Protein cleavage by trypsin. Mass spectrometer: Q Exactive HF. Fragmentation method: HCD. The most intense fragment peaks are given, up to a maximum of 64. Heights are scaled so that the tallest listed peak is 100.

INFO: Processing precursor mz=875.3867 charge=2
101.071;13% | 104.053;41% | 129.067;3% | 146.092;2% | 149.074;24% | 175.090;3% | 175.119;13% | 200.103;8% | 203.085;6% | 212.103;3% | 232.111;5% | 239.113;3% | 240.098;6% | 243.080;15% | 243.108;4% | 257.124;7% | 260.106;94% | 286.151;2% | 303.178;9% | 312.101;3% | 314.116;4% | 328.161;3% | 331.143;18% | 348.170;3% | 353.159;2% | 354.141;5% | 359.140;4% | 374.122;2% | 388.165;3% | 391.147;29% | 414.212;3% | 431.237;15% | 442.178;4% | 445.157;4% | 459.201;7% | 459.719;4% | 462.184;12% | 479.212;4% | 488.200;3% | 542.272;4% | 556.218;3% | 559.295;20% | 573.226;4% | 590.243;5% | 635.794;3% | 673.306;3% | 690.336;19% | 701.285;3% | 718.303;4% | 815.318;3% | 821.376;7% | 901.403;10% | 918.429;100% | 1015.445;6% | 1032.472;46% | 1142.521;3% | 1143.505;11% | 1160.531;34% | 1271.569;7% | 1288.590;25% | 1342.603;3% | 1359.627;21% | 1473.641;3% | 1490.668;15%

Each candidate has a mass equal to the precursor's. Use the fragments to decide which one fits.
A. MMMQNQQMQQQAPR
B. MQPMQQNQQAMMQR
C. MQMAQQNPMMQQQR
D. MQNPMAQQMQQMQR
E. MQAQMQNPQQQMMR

C - MQMAQQNPMMQQQR. Series b and y, matched ions: 1 for A, 5 for B, 18 for C, 6 for D and 12 for E.

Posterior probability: 0.99
Peak annotations: 101.071 = imm. Q | 104.053 = imm. M | 175.090 = int. MA-CO | 175.119 = y1 | 200.103 = int. AQ | 203.085 = int. MA | 212.103 = int. NP | 232.111 = a2 | 243.080 = b2-NH3 | 243.108 = int. QN | 257.124 = int. QQ | 260.106 = b2 | 286.151 = y2-NH3 | 303.178 = y2 | 328.161 = int. AQQ | 331.143 = int. QMA | 374.122 = b3-NH3 | 388.165 = int. MQQ | 391.147 = b3 | 414.212 = y3-NH3 | 431.237 = y3 | 445.157 = b4-NH3 | 459.201 = int. QMAQ | 459.719 = y7²⁺ | 462.184 = b4 | 488.200 = int. PMMQ | 542.272 = y4-NH3 | 559.295 = y4 | 590.243 = b5 | 673.306 = y5-NH3 | 690.336 = y5 | 718.303 = b6 | 815.318 = b7-NH3 | 821.376 = y6 | 901.403 = y7-NH3 | 918.429 = y7 | 1015.445 = y8-NH3 | 1032.472 = y8 | 1143.505 = y9-NH3 | 1160.531 = y9 | 1271.569 = y10-NH3 | 1288.590 = y10 | 1342.603 = y11-NH3 | 1359.627 = y11 | 1473.641 = y12-NH3 | 1490.668 = y12